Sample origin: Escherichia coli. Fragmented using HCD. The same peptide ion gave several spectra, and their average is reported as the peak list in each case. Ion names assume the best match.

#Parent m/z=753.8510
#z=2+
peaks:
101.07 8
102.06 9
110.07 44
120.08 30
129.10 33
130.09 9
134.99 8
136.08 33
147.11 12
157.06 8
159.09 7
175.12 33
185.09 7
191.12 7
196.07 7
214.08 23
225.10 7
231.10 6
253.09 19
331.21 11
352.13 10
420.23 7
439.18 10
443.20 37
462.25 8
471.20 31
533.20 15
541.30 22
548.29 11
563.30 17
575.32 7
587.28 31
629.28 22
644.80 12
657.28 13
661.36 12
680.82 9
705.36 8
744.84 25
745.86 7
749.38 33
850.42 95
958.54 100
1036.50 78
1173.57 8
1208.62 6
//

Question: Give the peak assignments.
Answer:
H immonium	110.07
F immonium	120.08
W immonium	159.09
y_1	175.12
a_2	191.12
internal DH-28	225.10
internal DH	253.09
y_3	331.21
internal DHW	439.18
a_4	443.20
y_4	462.25
b_4	471.20
y_5	563.30
y_9^2	587.28
a_5	629.28
y_10^2	644.80
b_5	657.28
parent-18^2	744.84
y_6	749.38
y_7	850.42
y_8	1036.50
y_9	1173.57

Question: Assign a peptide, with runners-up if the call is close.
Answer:
* FADHWTWTMGVR: 99%